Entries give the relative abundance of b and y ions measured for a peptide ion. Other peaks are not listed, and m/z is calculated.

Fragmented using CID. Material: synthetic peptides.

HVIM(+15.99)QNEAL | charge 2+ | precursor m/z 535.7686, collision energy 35
203.14   5 (y2),
332.18   2 (y3),
350.22   4 (b3),
370.18   3 (b6++),
434.70   25 (b7++),
446.22   2 (y4),
470.22   100 (b8++),
497.25   3 (b4),
574.28   2 (y5),
625.31   5 (b5),
721.32   4 (y6),
739.36   2 (b6),
868.40   16 (b7),
939.44   11 (b8)

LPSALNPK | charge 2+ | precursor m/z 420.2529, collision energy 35
211.14   13 (b2),
244.17   2 (y2),
298.18   1 (b3),
315.18   2 (y6++),
358.21   2 (y3),
363.71   100 (y7++),
369.21   2 (b4),
471.29   6 (y4),
482.30   1 (b5),
542.33   3 (y5),
596.34   1 (b6),
629.36   32 (y6),
726.41   9 (y7)

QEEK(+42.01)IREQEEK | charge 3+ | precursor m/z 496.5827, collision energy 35
147.11   2 (y1),
258.11   17 (b2),
276.16   32 (y2),
387.15   9 (b3),
405.20   9 (y3),
409.70   100 (y6++),
413.72   2 (b6++),
466.25   85 (y7++),
478.25   8 (b7++),
533.26   5 (y4),
542.28   3 (b8++),
551.30   49 (y8++),
606.80   27 (b9++),
615.82   33 (y9++),
662.30   23 (y5),
671.32   7 (b10++),
680.34   5 (y10++)

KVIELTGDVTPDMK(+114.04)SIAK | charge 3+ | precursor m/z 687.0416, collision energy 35
341.25   2 (b3),
396.23   2 (y6++),
418.27   4 (y4),
428.74   1 (b8++),
470.30   2 (b4),
478.28   1 (b9++),
502.27   100 (y8++),
528.80   22 (b10++),
552.79   11 (y9++),
583.38   4 (b5),
602.32   5 (y10++),
634.84   1 (b12++),
659.84   3 (y11++),
660.40   5 (y5),
738.87   2 (y13++),
741.45   1 (b7),
791.44   5 (y6),
795.41   3 (y14++),
821.43   1 (b14++),
856.48   12 (b8),
859.94   3 (y15++),
906.47   5 (y7),
916.48   5 (y16++),
921.49   3 (b16++),
955.55   15 (b9),
957.01   10 (b17++),
966.01   6 (y17++),
1003.52   40 (y8),
1056.59   25 (b10),
1104.57   5 (y9)

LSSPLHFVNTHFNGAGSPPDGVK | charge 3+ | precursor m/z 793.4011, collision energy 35
258.14   3 (y5++),
303.20   30 (y3),
385.21   5 (b4),
391.71   3 (b7++),
498.29   7 (b5),
499.75   5 (y11++),
515.28   5 (y5),
573.28   8 (y12++),
612.34   69 (y6),
617.32   59 (b11++),
635.35   18 (b6),
641.81   25 (y13++),
690.86   70 (b12++),
692.34   62 (y14++),
699.37   26 (y7),
747.88   62 (b13++),
749.36   25 (y15++),
756.39   92 (y8),
776.39   36 (b14++),
782.42   61 (b7),
798.89   15 (y16++),
811.91   46 (b15++),
827.43   21 (y9),
840.42   18 (b16++),
872.43   93 (y17++),
881.49   15 (b8),
883.93   28 (b17++),
884.45   95 (y10),
932.46   21 (b18++),
940.96   97 (y18++),
980.99   10 (b19++),
995.53   11 (b9),
997.50   18 (y19++),
998.49   100 (y11),
1038.50   77 (b20++),
1046.02   62 (y20++),
1067.01   25 (b21++),
1089.54   21 (y21++),
1096.58   18 (b10),
1116.55   31 (b22++),
1133.06   8 (y22++),
1145.56   54 (y12),
1233.64   8 (b11),
1282.62   3 (y13),
1380.71   2 (b12),
1766.86   3 (b17)

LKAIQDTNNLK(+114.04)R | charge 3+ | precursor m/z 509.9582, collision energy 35
157.12   2 (b3++),
175.12   10 (y1),
209.13   1 (y2++),
242.19   17 (b2),
265.67   2 (y3++),
277.69   4 (b5++),
313.22   4 (b3),
322.70   4 (y4++),
379.72   8 (y5++),
385.72   13 (b7++),
417.26   43 (y2),
426.31   9 (b4),
430.24   26 (y6++),
442.75   11 (b8++),
487.75   14 (y7++),
530.34   22 (y3),
551.78   8 (y8++),
554.37   6 (b5),
556.31   13 (b10++),
608.33   8 (y9++),
643.84   45 (y10++),
644.38   100 (y4),
669.39   24 (b6),
677.38   7 (b11++),
707.89   33 (y11++),
758.43   17 (y5),
770.44   12 (b7),
859.47   1 (y6),
884.48   2 (b8),
974.50   1 (y7),
998.53   2 (b9)

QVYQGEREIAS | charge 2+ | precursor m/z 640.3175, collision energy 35
228.13   5 (b2),
391.20   3 (b3),
419.21   1 (y4),
495.74   25 (b8++),
519.26   3 (b4),
526.75   5 (y9++),
552.28   59 (b9++),
575.31   6 (y5),
576.28   3 (b5),
587.80   100 (b10++),
704.36   2 (y6),
705.32   2 (b6),
761.38   9 (y7),
861.42   2 (b7),
889.44   5 (y8),
990.46   7 (b8),
1052.50   14 (y9),
1103.55   9 (b9)

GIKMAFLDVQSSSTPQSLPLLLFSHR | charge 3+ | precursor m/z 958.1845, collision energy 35
312.18   2 (y2),
381.22   2 (b7++),
399.21   8 (y3),
430.25   7 (b4),
491.80   10 (y8++),
501.29   8 (b5),
546.28   18 (y4),
548.34   4 (y9++),
552.30   2 (b10++),
591.85   8 (y10++),
595.82   2 (b11++),
639.33   2 (b12++),
648.35   10 (b6),
655.88   3 (y11++),
659.36   22 (y5),
682.85   1 (b13++),
704.41   59 (y12++),
733.37   2 (b14++),
754.93   15 (y13++),
761.44   14 (b7),
772.45   11 (y6),
798.45   7 (y14++),
841.96   6 (y15++),
845.93   6 (b16++),
876.46   20 (b8),
885.53   35 (y7),
889.44   8 (b17++),
945.99   17 (b18++),
949.51   8 (y17++),
975.53   12 (b9),
982.58   100 (y8),
994.51   10 (b19++),
999.04   34 (y18++),
1056.56   40 (y19++),
1095.67   12 (y9),
1103.59   13 (b10),
1107.60   4 (b21++),
1113.10   36 (y20++),
1164.14   5 (b22++),
1182.70   13 (y10),
1186.63   53 (y21++),
1190.62   6 (b11),
1222.15   56 (y22++),
1237.67   4 (b23++),
1277.66   5 (b12),
1281.19   2 (b24++),
1287.67   65 (y23++),
1310.76   3 (y11),
1349.72   5 (b25++),
1351.72   3 (y24++),
1364.69   6 (b13),
1407.81   26 (y12),
1465.74   12 (b14),
1508.86   2 (y13),
1595.89   2 (y14),
1769.95   2 (y16),
1890.96   2 (b18)

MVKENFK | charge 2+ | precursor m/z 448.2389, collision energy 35
147.11   3 (y1),
231.12   17 (b2),
294.18   4 (y2),
333.18   27 (y5++),
359.21   2 (b3),
375.19   1 (b6++),
382.72   20 (y6++),
408.22   9 (y3),
488.25   5 (b4),
537.27   26 (y4),
602.30   3 (b5),
665.36   100 (y5),
749.37   10 (b6),
764.43   21 (y6)

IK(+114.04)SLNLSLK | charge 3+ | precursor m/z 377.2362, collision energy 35
147.11   4 (y1),
174.12   1 (y3++),
178.62   10 (b2++),
222.13   2 (b3++),
230.66   12 (y4++),
260.20   20 (y2),
278.68   19 (b4++),
287.68   18 (y5++),
335.70   54 (b5++),
344.22   2 (y6++),
347.23   100 (y3),
356.23   18 (b2),
387.74   10 (y7++),
392.24   17 (b6++),
435.76   4 (b7++),
443.26   4 (b3),
460.31   70 (y4),
492.30   1 (b8++),
508.81   31 (y8++),
556.35   21 (b4),
574.36   42 (y5),
670.39   34 (b5),
687.44   1 (y6),
774.47   3 (y7),
783.47   1 (b6)

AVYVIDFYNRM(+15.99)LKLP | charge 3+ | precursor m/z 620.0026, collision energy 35
334.18   3 (b3),
433.24   3 (b4),
546.33   2 (b5),
599.33   2 (y9++),
656.84   5 (y10++),
713.38   24 (y11++),
762.92   16 (y12++),
815.43   1 (b13++),
844.45   100 (y13++),
871.97   13 (b14++)

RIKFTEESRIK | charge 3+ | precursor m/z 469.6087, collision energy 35
147.11   6 (y1),
252.17   10 (y4++),
260.20   6 (y2),
270.19   16 (b2),
273.18   16 (b4++),
316.69   10 (y5++),
323.71   13 (b5++),
381.21   13 (y6++),
388.23   19 (b6++),
398.29   42 (b3),
416.30   10 (y3),
431.74   35 (y7++),
452.75   26 (b7++),
496.26   10 (b8++),
503.33   71 (y4),
505.27   23 (y8++),
545.36   26 (b4),
569.32   6 (y9++),
574.31   32 (b9++),
625.86   10 (y10++),
630.86   71 (b10++),
632.37   100 (y5),
646.40   6 (b5),
761.42   42 (y6),
775.45   10 (b6),
862.46   10 (y7),
904.49   3 (b7)

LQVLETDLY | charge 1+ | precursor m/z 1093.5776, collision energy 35
341.22   3 (b3),
454.30   4 (b4),
583.34   12 (b5),
640.28   5 (y5),
684.39   8 (b6),
753.37   8 (y6),
799.42   42 (b7),
852.43   4 (y7),
912.50   100 (b8)